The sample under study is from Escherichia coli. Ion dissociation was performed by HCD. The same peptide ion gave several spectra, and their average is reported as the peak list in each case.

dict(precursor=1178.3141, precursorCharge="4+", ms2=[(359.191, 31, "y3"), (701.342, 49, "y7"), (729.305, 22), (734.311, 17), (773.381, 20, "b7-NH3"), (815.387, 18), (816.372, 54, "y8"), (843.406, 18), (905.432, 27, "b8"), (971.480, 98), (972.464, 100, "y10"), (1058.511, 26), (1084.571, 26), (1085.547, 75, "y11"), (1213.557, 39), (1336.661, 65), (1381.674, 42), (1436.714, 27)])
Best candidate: LTNFSNLDPDMLNKPFDPNNDYSIPYIWGATAIGVN(deam)GDAVDPK
Confidence in the match: tentative
Competing matches: none